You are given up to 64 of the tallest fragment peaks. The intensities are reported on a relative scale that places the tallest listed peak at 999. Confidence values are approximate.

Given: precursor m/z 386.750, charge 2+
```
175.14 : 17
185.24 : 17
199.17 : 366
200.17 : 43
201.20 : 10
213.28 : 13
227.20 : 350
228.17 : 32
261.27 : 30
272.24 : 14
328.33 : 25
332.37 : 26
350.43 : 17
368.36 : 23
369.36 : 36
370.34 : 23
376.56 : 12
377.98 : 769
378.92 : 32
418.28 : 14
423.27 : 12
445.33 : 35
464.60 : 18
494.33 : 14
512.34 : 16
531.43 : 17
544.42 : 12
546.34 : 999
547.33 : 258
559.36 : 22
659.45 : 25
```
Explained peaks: [(199.17, "a2"), (227.20, "b2"), (261.27, "y2"), (328.33, "b3"), (332.37, "y3"), (377.98, "parent-H2O++"), (445.33, "y4"), (512.34, "b5"), (546.34, "y5"), (547.33, "y5 isotope"), (659.45, "y6")]
Ranked matches:
1) ILTIANK (98%)
Chemical formula: C35H65N9O10; Matched intensity: 88%; Neutral mass: 771.485 Da; Order taken from the database: N6-K7

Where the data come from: Species in the dataset: Bathymodiolus thermophilus and Bathymodiolus azoricus. Proteins were proteolysed with trypsin. Fragment masses are of low resolution, good to about 0.5 m/z.